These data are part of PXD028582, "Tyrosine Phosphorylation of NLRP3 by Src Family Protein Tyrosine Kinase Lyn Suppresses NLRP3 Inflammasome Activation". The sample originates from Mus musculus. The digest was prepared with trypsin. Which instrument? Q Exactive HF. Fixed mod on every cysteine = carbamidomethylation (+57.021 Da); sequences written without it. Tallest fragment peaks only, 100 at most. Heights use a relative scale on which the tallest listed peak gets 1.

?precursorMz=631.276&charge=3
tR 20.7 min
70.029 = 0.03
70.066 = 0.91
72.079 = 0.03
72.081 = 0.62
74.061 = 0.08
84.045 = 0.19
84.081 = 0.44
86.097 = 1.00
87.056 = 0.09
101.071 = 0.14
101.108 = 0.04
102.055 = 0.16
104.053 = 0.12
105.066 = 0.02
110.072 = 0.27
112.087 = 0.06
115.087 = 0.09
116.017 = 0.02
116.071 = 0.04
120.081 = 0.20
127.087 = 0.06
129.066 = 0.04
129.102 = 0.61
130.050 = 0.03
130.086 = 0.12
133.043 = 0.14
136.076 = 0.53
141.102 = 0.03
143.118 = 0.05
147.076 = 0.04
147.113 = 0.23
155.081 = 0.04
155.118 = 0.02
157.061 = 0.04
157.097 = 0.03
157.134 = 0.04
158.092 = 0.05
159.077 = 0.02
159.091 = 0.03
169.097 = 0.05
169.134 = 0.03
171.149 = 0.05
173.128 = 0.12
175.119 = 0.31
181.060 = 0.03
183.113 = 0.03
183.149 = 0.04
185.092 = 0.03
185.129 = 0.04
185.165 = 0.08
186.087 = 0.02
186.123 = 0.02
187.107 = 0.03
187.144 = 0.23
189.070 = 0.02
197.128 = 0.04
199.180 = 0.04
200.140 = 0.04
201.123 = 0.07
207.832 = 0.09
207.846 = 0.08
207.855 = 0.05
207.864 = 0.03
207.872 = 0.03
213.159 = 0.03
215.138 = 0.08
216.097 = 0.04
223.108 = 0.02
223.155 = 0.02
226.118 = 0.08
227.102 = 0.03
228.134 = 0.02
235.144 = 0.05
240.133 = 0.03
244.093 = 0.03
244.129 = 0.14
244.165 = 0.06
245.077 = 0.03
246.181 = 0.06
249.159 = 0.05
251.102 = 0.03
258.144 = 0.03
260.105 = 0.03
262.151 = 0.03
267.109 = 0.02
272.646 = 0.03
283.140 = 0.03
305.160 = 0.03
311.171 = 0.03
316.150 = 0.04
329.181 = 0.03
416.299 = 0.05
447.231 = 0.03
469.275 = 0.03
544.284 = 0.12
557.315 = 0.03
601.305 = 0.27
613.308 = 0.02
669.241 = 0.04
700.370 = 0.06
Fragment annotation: y1 +R = 175.119, y2 +S = 262.151, y4 +GQ = 447.231, y5 +P = 544.284, y5 2+ = 272.646, y6 +G = 601.305, y7 +V = 700.370, b7 = 669.241, y1-NH3 = 158.092, a2 = 87.056, internal GP-CO = 127.087, internal VG-CO = 129.102, internal GP = 155.081, internal VG = 157.097, internal AL-CO = 157.134, internal AL = 185.129, internal GQ = 186.087, internal QS = 216.097, internal SY-CO = 223.108, internal SY = 251.102, internal PGQ = 283.140, internal VGPG = 311.171, P immonium = 70.066, V immonium = 72.081, Q-NH3 immonium = 84.045, L/I immonium = 86.097, Q immonium = 101.071, H immonium = 110.072, R-NH3 immonium = 112.087, C(cam) immonium = 133.043, Y immonium = 136.076
Ranking:
1. GGCHADALCSYVGPGQSR: 90%
Chemical formula: C76H118N26O27S2
Calculated mass: 1890.8101 Da
Protein: Stabilin-1 (Stab1, Q8R4Y4)
Protein positions: 915-932
Taxon: Mus musculus
Precursor neutral mass: 1890.806 Da